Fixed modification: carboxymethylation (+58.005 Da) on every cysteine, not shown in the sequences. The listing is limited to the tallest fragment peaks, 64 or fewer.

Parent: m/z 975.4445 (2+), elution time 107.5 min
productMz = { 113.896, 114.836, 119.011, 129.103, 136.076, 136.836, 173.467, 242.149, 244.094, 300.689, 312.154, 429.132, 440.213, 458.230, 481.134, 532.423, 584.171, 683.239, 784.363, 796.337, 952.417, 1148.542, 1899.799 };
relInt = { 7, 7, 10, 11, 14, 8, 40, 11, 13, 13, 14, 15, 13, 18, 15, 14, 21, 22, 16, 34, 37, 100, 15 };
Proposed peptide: ESLQDTQPVGVLVDCCK [90%]
Modifications: only the fixed ones | Protein match: RNA cytidine acetyltransferase (NAT10, Q9H0A0) | Observed mass: 1948.874 Da | Order not fixed by the main ion series: E1-Q4, D5-Q7, P8-V9, G10-V11, D14-K17
Matched peaks: 1148.54 y10, 952.42 y8, 796.34 y6, 683.24 y5, 584.17 y4, 458.23 b4, 784.36 b7-H2O, 312.15 b3-H2O, 244.09 int QD, 440.21 b4-H2O, 242.15 int LQ, 129.10 y1-H2O

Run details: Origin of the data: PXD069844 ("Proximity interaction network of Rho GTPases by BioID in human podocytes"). In terms of species, the sample is from Homo sapiens. BioID proximity labelling in immortalized human podocytes with BirA-tagged RhoA, Rac1 and Cdc42 baits. Baits cover wild-type, nucleotide-free and constitutively active forms to map interactors of each nucleotide state. Conditions of this sample: material: immortalized podocytes, streptavidin pulldown; treatment: BioID bait Cdc42; genotype: wild type. Cleavage enzyme: trypsin. Measured on Orbitrap Fusion.